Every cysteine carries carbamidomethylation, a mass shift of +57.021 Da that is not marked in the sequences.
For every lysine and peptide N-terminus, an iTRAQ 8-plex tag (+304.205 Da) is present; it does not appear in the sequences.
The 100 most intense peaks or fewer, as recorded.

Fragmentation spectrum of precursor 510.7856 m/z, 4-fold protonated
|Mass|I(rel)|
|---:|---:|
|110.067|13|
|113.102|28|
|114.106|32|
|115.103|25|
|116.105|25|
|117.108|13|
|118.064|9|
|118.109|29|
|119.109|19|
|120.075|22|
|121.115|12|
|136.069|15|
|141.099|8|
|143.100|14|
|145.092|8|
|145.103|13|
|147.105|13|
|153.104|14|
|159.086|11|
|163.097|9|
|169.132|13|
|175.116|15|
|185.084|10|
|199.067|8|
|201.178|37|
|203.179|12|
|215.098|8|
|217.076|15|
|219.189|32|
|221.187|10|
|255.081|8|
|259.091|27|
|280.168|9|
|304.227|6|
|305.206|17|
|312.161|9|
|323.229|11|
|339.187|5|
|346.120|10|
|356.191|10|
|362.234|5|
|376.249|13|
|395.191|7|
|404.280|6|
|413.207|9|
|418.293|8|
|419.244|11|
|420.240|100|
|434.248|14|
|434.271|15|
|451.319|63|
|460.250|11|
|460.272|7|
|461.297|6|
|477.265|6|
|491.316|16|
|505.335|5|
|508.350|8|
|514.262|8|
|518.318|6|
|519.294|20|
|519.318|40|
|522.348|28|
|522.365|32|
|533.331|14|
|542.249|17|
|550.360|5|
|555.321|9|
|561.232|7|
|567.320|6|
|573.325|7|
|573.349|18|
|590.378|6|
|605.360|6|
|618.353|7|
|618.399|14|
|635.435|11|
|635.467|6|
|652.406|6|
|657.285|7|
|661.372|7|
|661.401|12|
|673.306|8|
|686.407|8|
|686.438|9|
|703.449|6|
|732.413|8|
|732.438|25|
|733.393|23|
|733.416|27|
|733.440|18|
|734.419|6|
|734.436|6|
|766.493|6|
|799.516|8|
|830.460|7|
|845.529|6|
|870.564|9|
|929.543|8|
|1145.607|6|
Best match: DVVDPVTDEMLAK (prob. 99%)
Modified residues: only the fixed ones
Calculated monoisotopic mass: 2039.1070 Da
Mass error: +3.1 ppm
Share of listed intensity explained: 37%
Bond coverage: 10 of 12
Measured neutral mass: 2039.113 Da
Stretches of unproven order: V3-D4, T7-D8
Fragment annotation:
| m/z | ion |
|---|---|
| 113.102 | tag reporter |
| 114.106 | tag reporter |
| 115.103 | tag reporter |
| 116.105 | tag reporter |
| 117.108 | tag reporter |
| 118.109 | tag reporter |
| 119.109 | tag reporter |
| 121.115 | tag reporter |
| 413.207 | internal-DPVT |
| 420.240 | b1 |
| 451.319 | y1 |
| 491.316 | a2 |
| 505.335 | y2-NH3 |
| 519.318 | b2 |
| 522.348 | y2 |
| 542.249 | internal-PVTDE |
| 590.378 | a3 |
| 635.435 | y3 |
| 733.393 | b4 |
| 766.493 | y4 |
| 830.460 | b5 |
| 929.543 | b6 |
| 1145.607 | b8 |

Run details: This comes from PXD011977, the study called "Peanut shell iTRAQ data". The sample derives from Arachis hypogaea. Experimental condition: run type: fraction series; material: shell; extract: high-pH reversed-phase peptide fraction; itraq channels: mixed treatment conditions. Protease: trypsin. Instrument of acquisition: TripleTOF 5600.